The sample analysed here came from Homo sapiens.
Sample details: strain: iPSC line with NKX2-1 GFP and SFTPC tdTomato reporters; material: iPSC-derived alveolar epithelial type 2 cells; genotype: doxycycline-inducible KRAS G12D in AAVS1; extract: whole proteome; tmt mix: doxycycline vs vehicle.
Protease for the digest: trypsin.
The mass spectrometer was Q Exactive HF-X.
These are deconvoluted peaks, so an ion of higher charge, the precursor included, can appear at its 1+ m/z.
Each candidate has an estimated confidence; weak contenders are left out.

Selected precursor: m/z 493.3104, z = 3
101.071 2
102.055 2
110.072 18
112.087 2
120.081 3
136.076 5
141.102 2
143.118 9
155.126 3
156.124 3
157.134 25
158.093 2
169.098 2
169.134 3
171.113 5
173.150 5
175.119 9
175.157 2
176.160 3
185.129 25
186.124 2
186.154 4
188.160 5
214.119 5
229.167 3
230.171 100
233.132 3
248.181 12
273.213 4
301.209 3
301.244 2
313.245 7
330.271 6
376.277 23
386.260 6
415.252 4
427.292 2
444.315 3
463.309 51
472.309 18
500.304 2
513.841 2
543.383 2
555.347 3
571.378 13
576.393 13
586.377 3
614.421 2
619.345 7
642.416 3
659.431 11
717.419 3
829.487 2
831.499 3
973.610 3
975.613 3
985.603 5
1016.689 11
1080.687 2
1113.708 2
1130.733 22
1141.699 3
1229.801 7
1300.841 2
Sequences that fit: {"LAVNK(tmt)M(ox)ISK(tmt)": "99%"}
Precursor error: -0.7 ppm
Explained intensity: 61%
Protein match: Coatomer subunit gamma-1 (COPG1, Q9Y678)
Residues: 209-217
Precursor neutral mass: 1476.909 Da
Residues whose order the peaks leave open: L1-A2, V3-N4, K5-M6
Ions assigned: 157.134 a2+ | 185.129 b2+ | 230.171 tag ion | 376.277 y1+ | 463.309 y2+ | 571.378 internal VNK(tmt) | 576.393 y3+ | 619.345 internal NK(tmt)M(ox) | 642.416 internal AVNK(tmt) | 659.431 y4-CH4SO+ | 1016.689 y5-CH4SO+ | 1080.687 y5+ | 1130.733 y6-CH4SO+ | 1229.801 y7-CH4SO+ | 1300.841 y8-CH4SO+